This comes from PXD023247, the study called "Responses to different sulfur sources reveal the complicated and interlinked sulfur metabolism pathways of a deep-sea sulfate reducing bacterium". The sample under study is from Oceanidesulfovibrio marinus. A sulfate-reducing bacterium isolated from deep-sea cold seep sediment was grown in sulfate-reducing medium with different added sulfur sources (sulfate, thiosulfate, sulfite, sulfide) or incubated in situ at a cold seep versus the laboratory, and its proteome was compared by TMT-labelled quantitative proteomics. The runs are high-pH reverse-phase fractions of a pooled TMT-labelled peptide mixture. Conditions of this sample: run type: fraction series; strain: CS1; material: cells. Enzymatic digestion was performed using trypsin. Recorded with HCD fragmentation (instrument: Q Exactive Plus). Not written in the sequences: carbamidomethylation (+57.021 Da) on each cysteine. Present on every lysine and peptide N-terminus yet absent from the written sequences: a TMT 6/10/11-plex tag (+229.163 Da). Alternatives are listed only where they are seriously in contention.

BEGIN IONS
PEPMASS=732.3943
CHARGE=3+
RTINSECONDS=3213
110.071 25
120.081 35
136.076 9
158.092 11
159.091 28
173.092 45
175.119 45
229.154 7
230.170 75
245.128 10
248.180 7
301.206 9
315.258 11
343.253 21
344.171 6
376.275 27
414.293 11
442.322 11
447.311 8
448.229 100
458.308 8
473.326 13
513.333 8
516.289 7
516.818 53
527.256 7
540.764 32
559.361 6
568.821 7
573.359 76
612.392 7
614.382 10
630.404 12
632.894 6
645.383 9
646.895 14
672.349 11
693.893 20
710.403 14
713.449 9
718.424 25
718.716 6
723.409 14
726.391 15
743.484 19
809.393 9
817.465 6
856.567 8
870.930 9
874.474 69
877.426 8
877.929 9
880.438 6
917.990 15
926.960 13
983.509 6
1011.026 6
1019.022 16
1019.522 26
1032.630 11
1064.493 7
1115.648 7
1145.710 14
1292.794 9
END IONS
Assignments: 175.119 (y1) | 448.229 (y3) | 809.393 (y6) | 540.764 (y8(2+)) | 877.426 (y15(2+)) | 926.960 (y16(2+)) | 343.253 (b1) | 442.322 (b2) | 630.404 (b4) | 743.484 (b5) | 856.567 (b6) | 1115.648 (b9) | 693.893 (b11(2+)) | 874.474 (b14(2+)) | 917.990 (b15(2+)) | 1011.026 (b16(2+)) | 158.092 (y1-NH3) | 344.171 (y2-NH3) | 612.392 (b4-H2O) | 315.258 (a1) | 726.391 (p-H2O(3+)) | 120.081 (imm(F)) | 159.091 (imm(W)) | 230.170 (whole tag) | 877.929 (y15(2+) iso1)
Interpretation: LVTSLLSGDRDFVDSWR, 0.99
Error: +1.2 ppm | Cleavages seen: 10 of 16 | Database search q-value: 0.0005 | Protein match: DNA 3'-5' helicase (DQK91_10835, A0A6P1ZFX8) | Protein positions: 430-446 | Taxon: Oceanidesulfovibrio marinus | Observed mass: 2194.161 Da | Stretches of unproven order: T3-S4, S7-D9, R10-D11, F12-D14